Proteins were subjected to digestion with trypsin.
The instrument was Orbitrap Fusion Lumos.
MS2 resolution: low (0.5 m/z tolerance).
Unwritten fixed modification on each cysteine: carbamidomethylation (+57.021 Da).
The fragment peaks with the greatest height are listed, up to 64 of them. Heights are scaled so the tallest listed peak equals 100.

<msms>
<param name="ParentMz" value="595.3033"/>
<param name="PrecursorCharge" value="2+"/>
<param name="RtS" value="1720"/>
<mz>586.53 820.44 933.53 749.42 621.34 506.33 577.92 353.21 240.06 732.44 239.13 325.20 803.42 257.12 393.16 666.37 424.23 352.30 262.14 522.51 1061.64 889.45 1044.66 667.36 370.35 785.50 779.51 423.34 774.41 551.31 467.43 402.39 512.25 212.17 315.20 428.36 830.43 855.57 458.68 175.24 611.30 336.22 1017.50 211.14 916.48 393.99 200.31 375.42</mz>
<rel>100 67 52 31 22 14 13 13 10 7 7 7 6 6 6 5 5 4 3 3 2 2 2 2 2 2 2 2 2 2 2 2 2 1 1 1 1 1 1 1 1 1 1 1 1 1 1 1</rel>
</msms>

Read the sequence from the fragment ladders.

Precursor: m/z 595.3033; charge: 2+; neutral mass: 1188.592 Da.

y series, C-terminal end first, starting from the mass of water plus a proton (19.018):
y2 262.14: +243.12 = a gap (could be D + K/Q, or E + N, or G + W, or R + S, in either order)
y3 393.16: +131.02 = M
y4 506.33: +113.17 = L/I
y5 621.34: +115.01 = D
y6 749.42: +128.08 = K/Q
y7 820.44: +71.02 = A
y8 933.53: +113.09 = L/I
y9 1061.64: +128.11 = K/Q
From the end of the y ladder to the whole peptide (MH+): 127.96 = K/Q

Series: b; read from: N-terminus; start: a proton (1.007):
b2 257.12: +256.11 = a mass that would fit K/Q + K/Q
b3 370.35: +113.23 = L/I

The steps fix (K/Q)(K/Q)LA(K/Q)DLM{243.12}, where a mass stands for residues that they leave open. Read L as L or I.

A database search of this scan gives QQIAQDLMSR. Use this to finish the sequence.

243.12: SR, 243.133 by calculation
Calculated mass 1188.592 Da; observed 1188.592 Da.

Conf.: 0.99
Peak annotations: y2 (262.14), y3 (393.16), y4 (506.33), y5 (621.34), y6 (749.42), y7 (820.44), y8 (933.53), y9 (1061.64), b2 (257.12), b3 (370.35), y6-NH3 (732.44), y7-NH3 (803.42), y9-NH3 (1044.66), y9-H2O^2+ (522.51), b2-H2O (239.13), b2-NH3 (240.06), b3-H2O (352.30), b3-NH3 (353.21), b4-H2O (423.34), b4-NH3 (424.23), b6-H2O (666.37), b7-H2O (779.51), p-H2O^2+ (586.53), y3 isotope (393.99)